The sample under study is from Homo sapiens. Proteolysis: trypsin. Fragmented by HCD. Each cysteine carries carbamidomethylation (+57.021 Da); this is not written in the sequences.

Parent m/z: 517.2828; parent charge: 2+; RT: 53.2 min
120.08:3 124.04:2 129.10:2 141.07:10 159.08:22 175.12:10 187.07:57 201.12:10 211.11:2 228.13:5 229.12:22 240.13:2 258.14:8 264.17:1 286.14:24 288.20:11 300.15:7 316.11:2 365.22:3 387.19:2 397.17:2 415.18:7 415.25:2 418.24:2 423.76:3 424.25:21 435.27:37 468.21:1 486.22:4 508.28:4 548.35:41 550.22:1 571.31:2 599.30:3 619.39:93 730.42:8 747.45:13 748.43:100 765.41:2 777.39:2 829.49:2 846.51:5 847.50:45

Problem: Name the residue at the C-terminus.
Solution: R, that is, arginine.

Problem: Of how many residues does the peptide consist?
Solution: It contains 9 residues.

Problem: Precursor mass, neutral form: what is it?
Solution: 1032.551 Da, which is the difference m/z − 1.00728 multiplied by 2.

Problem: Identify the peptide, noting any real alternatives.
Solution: GEVQ[Deamidated]ALFLR 99%

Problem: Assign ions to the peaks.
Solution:
748.43,y6
619.39,y5
187.07,b2
847.50,y7
548.35,y4
435.27,y3
286.14,b3
159.08,a2
229.12,internal EV
424.25,y7++
288.20,y2
175.12,y1
201.12,internal EV-CO
258.14,a3
415.18,b4
300.15,internal VQ[Deamidated]A
508.28,precursor-H2O++
486.22,b5
599.30,b6
120.08,immonium F
387.19,a4
211.11,internal EV-H2O
397.17,b4-H2O
571.31,a6
418.24,y3-NH3
468.21,b5-H2O

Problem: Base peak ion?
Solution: m/z 748.43 is identified as y6, representing the last 6 residues (QALFLR), charge 1+.

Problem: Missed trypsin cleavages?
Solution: No, none.

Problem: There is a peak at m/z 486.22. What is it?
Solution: Peak at m/z 486.22, assigned b5: the first 5 residues (GEVQA), charge 1+.